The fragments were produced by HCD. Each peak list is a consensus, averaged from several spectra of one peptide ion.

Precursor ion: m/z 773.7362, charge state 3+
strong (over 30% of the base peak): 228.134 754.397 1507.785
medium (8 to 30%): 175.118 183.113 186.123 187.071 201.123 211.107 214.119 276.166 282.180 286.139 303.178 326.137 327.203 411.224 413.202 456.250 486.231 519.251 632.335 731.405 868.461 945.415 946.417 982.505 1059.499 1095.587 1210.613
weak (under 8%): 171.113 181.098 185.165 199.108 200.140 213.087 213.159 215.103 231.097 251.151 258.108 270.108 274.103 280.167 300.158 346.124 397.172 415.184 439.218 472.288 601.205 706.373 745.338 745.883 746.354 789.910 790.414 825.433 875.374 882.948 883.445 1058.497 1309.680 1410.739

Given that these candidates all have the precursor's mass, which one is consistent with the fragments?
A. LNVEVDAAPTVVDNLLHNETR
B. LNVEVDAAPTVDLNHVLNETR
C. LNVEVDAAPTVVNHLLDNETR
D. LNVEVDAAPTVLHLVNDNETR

LNVEVDAAPTVDLNHVLNETR, labeled B.

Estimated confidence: 99%
Annotated peaks: 171.11 -> int(PT-CO), 175.12 -> y1, 181.10 -> int(PT-H2O), 183.11 -> int(TV-H2O), 185.17 -> int(VL-CO), 186.12 -> int(NV-CO), 187.07 -> int(DA), 199.11 -> int(PT), 200.14 -> a2, 201.12 -> int(TV), 211.11 -> b2-NH3, 213.09 -> int(ET-H2O), 213.16 -> int(VL), 214.12 -> int(NV), 215.10 -> int(VD), 228.13 -> b2, 231.10 -> int(ET), 258.11 -> int(DAA), 276.17 -> y2, 286.14 -> int(VDA), 327.20 -> b3, 413.20 -> int(PTVD), 415.18 -> int(EVDA), 439.22 -> b4-NH3, 456.25 -> b4, 519.25 -> y4, 632.34 -> y5, 731.41 -> y6, 745.88 -> y13-NH3^2, 754.40 -> y13^2, 789.91 -> y14^2, 790.41 -> y14^2+i, 825.43 -> y15^2, 868.46 -> y7, 882.95 -> y16^2, 883.45 -> y16^2+i, 982.51 -> y8, 1095.59 -> y9, 1210.61 -> y10, 1309.68 -> y11, 1410.74 -> y12, 1507.79 -> y13